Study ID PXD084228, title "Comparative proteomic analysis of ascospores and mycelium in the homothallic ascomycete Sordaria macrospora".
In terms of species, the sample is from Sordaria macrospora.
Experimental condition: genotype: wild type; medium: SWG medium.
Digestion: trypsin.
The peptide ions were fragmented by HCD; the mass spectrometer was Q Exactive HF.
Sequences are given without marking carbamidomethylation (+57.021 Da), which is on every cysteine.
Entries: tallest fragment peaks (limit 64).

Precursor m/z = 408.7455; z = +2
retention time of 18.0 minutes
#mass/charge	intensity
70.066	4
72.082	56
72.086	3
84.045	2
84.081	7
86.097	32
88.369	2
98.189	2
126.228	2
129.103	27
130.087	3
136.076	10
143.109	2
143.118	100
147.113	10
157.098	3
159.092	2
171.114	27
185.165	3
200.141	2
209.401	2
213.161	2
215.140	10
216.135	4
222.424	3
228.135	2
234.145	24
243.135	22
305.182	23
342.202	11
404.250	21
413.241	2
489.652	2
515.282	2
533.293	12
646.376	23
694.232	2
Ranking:
#1 AVLEVASK - 0.99
Modified residues: none
Molecular formula: C36H65N9O12
Mass error: +1.4 ppm
Intensity explained: 91%
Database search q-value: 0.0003
Protein's organism: Sordaria macrospora
Order not fixed by the main ion series: A1-V2
Fragment annotation:
72.082 → imm(V)
84.045 → imm(E-H2O)
84.081 → imm(K-NH3)
86.097 → imm(L/I)
129.103 → y(1)-H2O
130.087 → y(1)-NH3
143.118 → a(2)
147.113 → y(1)
171.114 → b(2)
185.165 → int VL-CO
213.161 → int VL
215.140 → int LE-CO
216.135 → y(2)-H2O
234.145 → y(2)
243.135 → int LE
305.182 → y(3)
342.202 → int VLE
404.250 → y(4)
413.241 → b(4)
515.282 → y(5)-H2O
533.293 → y(5)
646.376 → y(6)